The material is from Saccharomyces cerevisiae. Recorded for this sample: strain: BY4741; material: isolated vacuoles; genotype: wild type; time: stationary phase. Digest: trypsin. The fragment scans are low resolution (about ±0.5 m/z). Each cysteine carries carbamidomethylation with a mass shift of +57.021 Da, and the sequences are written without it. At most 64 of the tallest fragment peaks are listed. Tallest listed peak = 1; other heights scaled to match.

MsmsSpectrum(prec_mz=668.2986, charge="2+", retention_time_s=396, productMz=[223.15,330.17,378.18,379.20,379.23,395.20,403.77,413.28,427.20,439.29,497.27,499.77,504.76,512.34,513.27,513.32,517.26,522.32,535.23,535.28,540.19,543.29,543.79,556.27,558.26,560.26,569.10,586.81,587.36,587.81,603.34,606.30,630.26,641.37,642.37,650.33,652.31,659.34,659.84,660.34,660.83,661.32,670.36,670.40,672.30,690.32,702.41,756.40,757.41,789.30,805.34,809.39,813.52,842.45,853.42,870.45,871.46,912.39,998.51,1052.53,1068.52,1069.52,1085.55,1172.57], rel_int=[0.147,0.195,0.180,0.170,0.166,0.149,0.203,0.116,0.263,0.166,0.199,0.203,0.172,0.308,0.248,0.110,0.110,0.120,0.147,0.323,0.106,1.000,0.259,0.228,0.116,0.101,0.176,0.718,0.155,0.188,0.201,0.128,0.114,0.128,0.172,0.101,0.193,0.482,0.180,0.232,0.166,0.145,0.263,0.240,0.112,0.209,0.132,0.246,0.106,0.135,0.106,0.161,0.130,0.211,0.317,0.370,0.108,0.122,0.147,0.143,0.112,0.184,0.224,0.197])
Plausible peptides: {"YSSGANDEVTHR": "very strong, 99%"}
Modifications: none; Molecular formula: C54H82N18O22; Bond coverage: 9 of 11; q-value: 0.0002; Source protein: L-lactate dehydrogenase (cytochrome) (CYB2, P00175); Position in protein: 224-235; Protein's organism: Saccharomyces cerevisiae; Precursor neutral mass: 1334.583 Da; Specificity: one end was not made by the enzyme; Order taken from the database: T10-R12
Interpreted peaks: 413.28 = y3, 512.34 = y4, 641.37 = y5, 756.40 = y6, 870.45 = y7, 998.51 = y9, 499.77 = y9^2+, 1085.55 = y10, 543.29 = y10^2+, 1172.57 = y11, 586.81 = y11^2+, 395.20 = b4, 853.42 = y7-NH3, 1068.52 = y10-NH3, 223.15 = a2, 659.34 = prec-H2O^2+, 757.41 = y6 isotope, 871.46 = y7 isotope